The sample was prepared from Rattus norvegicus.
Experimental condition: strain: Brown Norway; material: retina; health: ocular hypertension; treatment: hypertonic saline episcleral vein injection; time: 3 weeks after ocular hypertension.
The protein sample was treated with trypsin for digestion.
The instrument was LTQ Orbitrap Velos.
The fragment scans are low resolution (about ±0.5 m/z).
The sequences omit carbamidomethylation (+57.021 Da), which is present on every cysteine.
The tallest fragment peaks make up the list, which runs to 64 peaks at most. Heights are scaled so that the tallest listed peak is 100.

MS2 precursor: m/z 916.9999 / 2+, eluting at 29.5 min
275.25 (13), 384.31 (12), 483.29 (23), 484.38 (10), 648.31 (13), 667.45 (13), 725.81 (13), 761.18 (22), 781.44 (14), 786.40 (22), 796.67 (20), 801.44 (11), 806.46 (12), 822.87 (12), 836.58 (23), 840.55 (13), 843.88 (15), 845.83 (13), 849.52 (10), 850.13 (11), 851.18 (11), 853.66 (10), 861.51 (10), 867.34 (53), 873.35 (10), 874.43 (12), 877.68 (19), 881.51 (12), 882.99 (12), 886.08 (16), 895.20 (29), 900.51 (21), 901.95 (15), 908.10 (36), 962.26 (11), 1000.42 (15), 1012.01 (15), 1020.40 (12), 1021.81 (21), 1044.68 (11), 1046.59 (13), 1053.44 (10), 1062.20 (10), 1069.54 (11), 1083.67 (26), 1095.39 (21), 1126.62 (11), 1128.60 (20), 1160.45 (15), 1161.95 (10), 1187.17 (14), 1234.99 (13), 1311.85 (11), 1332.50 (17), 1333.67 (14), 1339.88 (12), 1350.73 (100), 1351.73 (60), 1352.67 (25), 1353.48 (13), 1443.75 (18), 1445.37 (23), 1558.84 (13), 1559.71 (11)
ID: IKAAVPSIKFCLDN[Deamidated]GAK
Confidence: confident
PTMs: deamidation on N14; Formula: C82H137N21O24S; Monoisotopic mass: 1831.9866 Da; Precursor error: -0.7 ppm; Matched intensity: 32%; Backbone bonds with an ion: 7 of 16; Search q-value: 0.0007; Order not fixed by the main ion series: I1-K2, P6-S7, K9-D13, G15-K17
Assigned peaks: y3 = 275.25 | b4 = 384.31 | b5 = 483.29 | b5 iso1 = 484.38 | b7 = 667.45 | y7-NH3 or y14++ = 761.18 | y15++ = 796.67 | parent-H2O++ = 908.10 | y9 = 1053.44 | y12 = 1350.73 | y12 iso1 = 1351.73 | b13 = 1443.75 | b14 = 1558.84 | b14 iso1 = 1559.71